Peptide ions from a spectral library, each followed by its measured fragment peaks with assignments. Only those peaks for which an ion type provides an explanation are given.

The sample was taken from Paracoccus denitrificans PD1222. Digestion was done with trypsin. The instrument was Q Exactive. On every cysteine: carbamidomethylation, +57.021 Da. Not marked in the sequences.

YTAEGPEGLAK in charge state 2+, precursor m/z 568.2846
m/z = 84.045, i = 5, id = imm(E-H2O)
m/z = 84.082, i = 4, id = imm(K-NH3)
m/z = 86.097, i = 66, id = imm(L/I)
m/z = 102.056, i = 7, id = imm(E)
m/z = 129.103, i = 13, id = y1-H2O
m/z = 130.086, i = 4, id = y1-NH3
m/z = 136.076, i = 100, id = imm(Y)
m/z = 145.097, i = 5, id = int(TA-CO)
m/z = 147.113, i = 12, id = y1
m/z = 155.081, i = 4, id = int(GP)
m/z = 173.093, i = 15, id = int(TA)
m/z = 201.086, i = 6, id = int(AE)
m/z = 218.151, i = 5, id = y2
m/z = 227.102, i = 4, id = int(PE)
m/z = 237.124, i = 52, id = a2
m/z = 247.109, i = 28, id = b2-H2O
m/z = 265.119, i = 20, id = b2
m/z = 284.124, i = 6, id = int(EGP)
m/z = 318.146, i = 15, id = b3-H2O
m/z = 388.258, i = 6, id = y4
m/z = 614.351, i = 14, id = y6
m/z = 671.374, i = 35, id = y7
m/z = 782.405, i = 5, id = y8-H2O
m/z = 800.415, i = 13, id = y8
m/z = 871.451, i = 39, id = y9
m/z = 972.500, i = 10, id = y10
Conf.: 99%

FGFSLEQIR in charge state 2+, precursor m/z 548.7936
m/z = 84.045, i = 1, id = imm(E-H2O)
m/z = 86.097, i = 27, id = imm(L/I)
m/z = 101.072, i = 1, id = imm(Q)
m/z = 102.056, i = 1, id = imm(E)
m/z = 120.081, i = 100, id = imm(F)
m/z = 158.093, i = 1, id = y1-NH3
m/z = 175.119, i = 9, id = y1
m/z = 177.102, i = 9, id = a2
m/z = 205.097, i = 13, id = b2
m/z = 207.113, i = 4, id = int(FS-CO)
m/z = 235.108, i = 4, id = int(FS)
m/z = 288.203, i = 3, id = y2
m/z = 416.262, i = 6, id = y3
m/z = 545.306, i = 8, id = y4
m/z = 658.388, i = 10, id = y5
m/z = 745.421, i = 24, id = y6
m/z = 892.486, i = 6, id = y7
m/z = 949.512, i = 13, id = y8
Conf.: 99%